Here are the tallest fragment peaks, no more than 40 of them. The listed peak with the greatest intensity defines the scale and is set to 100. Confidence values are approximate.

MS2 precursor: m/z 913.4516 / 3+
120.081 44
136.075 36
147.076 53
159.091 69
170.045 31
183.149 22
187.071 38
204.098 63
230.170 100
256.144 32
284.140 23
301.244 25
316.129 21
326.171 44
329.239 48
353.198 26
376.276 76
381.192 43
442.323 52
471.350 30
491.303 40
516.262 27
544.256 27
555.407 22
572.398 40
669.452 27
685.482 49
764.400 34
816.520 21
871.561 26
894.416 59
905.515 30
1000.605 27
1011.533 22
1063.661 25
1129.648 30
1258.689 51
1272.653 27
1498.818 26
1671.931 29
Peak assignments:
| m/z | ion |
|---|---|
| 147.076 | y1 +Q |
| 204.098 | y2 +G |
| 894.416 | y7 |
| 471.350 | b2 +LK[+229.1629] |
| 572.398 | b3 +T |
| 685.482 | b4 +I |
| 871.561 | b5 +W |
| 1000.605 | b6 +E |
| 1129.648 | b7 +E |
| 1258.689 | b8 +E |
| 187.071 | y2-NH3 |
| 256.144 | internal-PW-CO |
| 284.140 | internal-PW |
| 316.129 | internal-WE |
| 326.171 | internal-PID |
| 381.192 | internal-PPW |
| 544.256 | internal-PPWY |
| 120.081 | imm. F |
| 136.075 | imm. Y |
| 159.091 | imm. W |
| 230.170 | cleaved tag |
Sequence: LK[+229.1629]TIWEEEPIDC[+57.0215]TPPWYFGQ (confident)
Molecular formula: C126[13C]4H185N26[15N]O36S; Precursor mass error: +1.1 ppm; Intensity explained: 60%; Backbone bonds with an ion: 10 of 19; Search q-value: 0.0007; Taxon: Felis catus; Measured neutral mass: 2737.333 Da

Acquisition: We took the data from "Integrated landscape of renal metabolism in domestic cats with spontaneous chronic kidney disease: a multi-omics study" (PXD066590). Sample origin: Felis catus. Conditions of this sample: material: kidney medulla. Proteins were proteolysed with trypsin. Mass spectrometer used: Orbitrap Fusion Lumos.